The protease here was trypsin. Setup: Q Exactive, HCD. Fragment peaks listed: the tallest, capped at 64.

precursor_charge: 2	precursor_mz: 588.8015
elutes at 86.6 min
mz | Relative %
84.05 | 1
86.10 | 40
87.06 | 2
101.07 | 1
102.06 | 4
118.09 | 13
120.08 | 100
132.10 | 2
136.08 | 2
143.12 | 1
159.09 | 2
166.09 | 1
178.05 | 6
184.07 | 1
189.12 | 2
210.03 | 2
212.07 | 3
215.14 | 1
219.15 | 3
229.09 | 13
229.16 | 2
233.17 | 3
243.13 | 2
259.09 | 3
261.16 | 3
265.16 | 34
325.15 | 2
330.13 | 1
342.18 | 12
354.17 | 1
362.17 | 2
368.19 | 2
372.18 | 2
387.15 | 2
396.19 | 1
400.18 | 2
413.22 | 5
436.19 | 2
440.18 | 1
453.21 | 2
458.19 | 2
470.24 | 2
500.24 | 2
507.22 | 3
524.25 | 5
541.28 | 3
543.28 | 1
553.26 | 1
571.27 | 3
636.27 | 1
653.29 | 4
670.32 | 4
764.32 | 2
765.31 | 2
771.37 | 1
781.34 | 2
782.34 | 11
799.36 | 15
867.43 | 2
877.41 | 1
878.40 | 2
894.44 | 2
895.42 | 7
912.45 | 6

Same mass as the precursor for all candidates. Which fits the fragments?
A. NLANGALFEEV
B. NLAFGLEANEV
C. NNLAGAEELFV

Candidate C. Matched b and y ions: 4 for A, 1 for B and 10 for C.

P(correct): 99%
Labelled peaks: 84.05 E-H2O immonium | 86.10 L/I immonium | 87.06 a1 | 102.06 E immonium | 118.09 y1 | 120.08 F immonium | 212.07 b2-NH3 | 215.14 internal-EL-CO | 229.09 b2 | 233.17 internal-LF-CO | 243.13 internal-EL | 259.09 internal-EE | 261.16 internal-LF | 265.16 y2 | 325.15 b3-NH3 | 330.13 internal-AEE | 342.18 b3 | 354.17 internal-EEL-H2O | 372.18 internal-EEL | 387.15 internal-GAEE | 396.19 b4-NH3 | 413.22 b4 | 453.21 b5-NH3 | 470.24 b5 | 524.25 b6-NH3 | 541.28 b6 | 653.29 b7-NH3 | 670.32 b7 | 771.37 a8 | 781.34 b8-H2O | 782.34 b8-NH3 | 799.36 b8 | 894.44 b9-H2O | 895.42 b9-NH3 | 912.45 b9